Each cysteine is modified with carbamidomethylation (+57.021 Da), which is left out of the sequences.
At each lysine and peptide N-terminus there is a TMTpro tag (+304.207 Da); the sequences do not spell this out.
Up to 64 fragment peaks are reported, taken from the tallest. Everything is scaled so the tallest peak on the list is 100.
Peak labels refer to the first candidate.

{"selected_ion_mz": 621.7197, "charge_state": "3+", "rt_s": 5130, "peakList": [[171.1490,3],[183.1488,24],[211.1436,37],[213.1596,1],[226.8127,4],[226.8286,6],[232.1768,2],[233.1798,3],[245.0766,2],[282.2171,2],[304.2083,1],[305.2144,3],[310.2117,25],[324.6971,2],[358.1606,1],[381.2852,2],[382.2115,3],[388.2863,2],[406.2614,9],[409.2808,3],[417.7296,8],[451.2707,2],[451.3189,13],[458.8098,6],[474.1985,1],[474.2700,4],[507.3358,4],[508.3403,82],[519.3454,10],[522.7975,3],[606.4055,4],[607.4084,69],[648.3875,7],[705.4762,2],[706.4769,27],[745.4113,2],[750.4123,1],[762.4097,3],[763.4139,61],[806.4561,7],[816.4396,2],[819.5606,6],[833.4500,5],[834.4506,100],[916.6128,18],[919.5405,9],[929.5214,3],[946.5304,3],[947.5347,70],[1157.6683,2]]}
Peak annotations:
451.3189  y1 +K
508.3403  y2 +G
607.4084  y3 +V
304.2083  y3(2+)
706.4769  y4 +V
819.5606  y5 +L
916.6128  y6 +P
458.8098  y6(2+)
406.2614  b1 +T
519.3454  b2 +L
648.3875  b3 +E
763.4139  b4 +D
834.4506  b5 +A
947.5347  b6 +I
1157.6683  b8 +PL
816.4396  b5-H2O
929.5214  b6-H2O
806.4561  a5
919.5405  a6
183.1488  int IP-CO
211.1436  int IP
213.1596  int LV
245.0766  int ED
310.2117  int PLV
358.1606  int LED
409.2808  int PLVV
305.2144  whole tag
Putative IDs:
* TLEDAIPLVVGK (very strong)
Explained intensity: 89%
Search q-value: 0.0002
Neutral mass: 1862.137 Da

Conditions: Proteins were subjected to digestion with trypsin. Measurements were performed with Orbitrap Fusion Lumos as the instrument.